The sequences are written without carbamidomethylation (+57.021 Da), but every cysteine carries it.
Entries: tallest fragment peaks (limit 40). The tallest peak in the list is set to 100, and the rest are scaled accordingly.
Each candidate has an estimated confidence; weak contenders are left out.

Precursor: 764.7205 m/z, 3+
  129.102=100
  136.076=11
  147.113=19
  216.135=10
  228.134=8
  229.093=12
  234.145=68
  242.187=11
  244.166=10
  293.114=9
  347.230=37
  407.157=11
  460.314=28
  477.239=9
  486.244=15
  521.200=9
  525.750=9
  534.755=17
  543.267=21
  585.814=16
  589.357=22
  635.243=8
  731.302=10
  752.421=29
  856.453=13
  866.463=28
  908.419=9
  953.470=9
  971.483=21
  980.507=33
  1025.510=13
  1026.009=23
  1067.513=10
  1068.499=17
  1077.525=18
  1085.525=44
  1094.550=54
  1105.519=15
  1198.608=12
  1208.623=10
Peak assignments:
y1-H2O	129.102
Y immonium	136.076
y1	147.113
y2-H2O	216.135
internal-LN	228.134
internal-NN	229.093
y2	234.145
b2	242.187
internal-YE	293.114
y3	347.230
internal-NYE	407.157
y4	460.314
b8-H2O^2+	477.239
b8^2+	486.244
internal-NNYE	521.200
b9-NH3^2+	534.755
b9^2+	543.267
y5	589.357
y6	752.421
b7	856.453
y7	866.463
b15-NH3^2+	908.419
b8-H2O	953.470
b8	971.483
y8	980.507
b9-H2O	1067.513
b9-NH3	1068.499
y9-NH3	1077.525
b9	1085.525
y9	1094.550
b10	1198.608
Best hit: KLNKENEN[Deamidated]NINNNYEIISK 0.80; else KLN[Deamidated]KENENNINNNYEIISK 0.05; else KLNKEN[Deamidated]ENNINNNYEIISK 0.05
These differ only in where the modification sits.
Observed mass: 2291.140 Da

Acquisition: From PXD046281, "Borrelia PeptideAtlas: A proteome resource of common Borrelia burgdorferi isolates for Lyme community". Sample from Borreliella burgdorferi. Experimental condition: run type: fraction series; strain: B31-5A4; extract: total proteome, high pH reversed-phase fractionation; fraction: fraction 10.